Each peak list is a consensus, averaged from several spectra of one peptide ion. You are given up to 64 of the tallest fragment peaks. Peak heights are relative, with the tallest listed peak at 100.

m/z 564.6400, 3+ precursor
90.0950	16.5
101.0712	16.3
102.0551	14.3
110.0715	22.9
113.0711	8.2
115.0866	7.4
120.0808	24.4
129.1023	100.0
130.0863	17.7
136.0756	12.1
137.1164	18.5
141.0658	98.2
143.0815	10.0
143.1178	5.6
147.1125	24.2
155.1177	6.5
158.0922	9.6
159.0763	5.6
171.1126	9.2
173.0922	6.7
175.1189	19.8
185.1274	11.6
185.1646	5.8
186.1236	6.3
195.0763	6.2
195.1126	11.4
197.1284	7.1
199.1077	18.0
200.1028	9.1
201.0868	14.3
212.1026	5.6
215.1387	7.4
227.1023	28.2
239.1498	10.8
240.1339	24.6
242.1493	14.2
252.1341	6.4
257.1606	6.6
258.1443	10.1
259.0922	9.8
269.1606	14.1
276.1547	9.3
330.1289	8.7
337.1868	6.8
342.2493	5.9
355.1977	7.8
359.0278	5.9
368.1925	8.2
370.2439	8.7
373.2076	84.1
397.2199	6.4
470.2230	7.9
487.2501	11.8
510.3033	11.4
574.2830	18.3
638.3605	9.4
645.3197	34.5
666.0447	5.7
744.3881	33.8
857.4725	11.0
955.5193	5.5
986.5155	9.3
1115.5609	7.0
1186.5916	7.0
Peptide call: GAIQK(+8.01)AEEIVASNPEK
Posterior probability: 99%
Mods: a heavy SILAC label on K5
Chemical formula: C66[13C]6H122N18[15N]2O26
Monoisotopic mass: 1690.8981 Da
Share of listed intensity explained: 44%
Backbone bonds with an ion: 12 of 15
Fragment matches:
mz,ion
101.07,a2
102.06,immonium E
129.10,y1-H2O
130.09,y1-NH3
147.11,y1
242.15,b3
258.14,y2-H2O
276.15,y2
330.13,internal-AEE
355.20,y3-H2O
373.21,y3
470.22,y4-NH3
487.25,y4
574.28,y5
645.32,y6
744.39,y7
857.47,y8
986.52,y9
1115.56,y10
1186.59,y11

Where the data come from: This sample is of Escherichia coli origin. Fragmentation was done with HCD.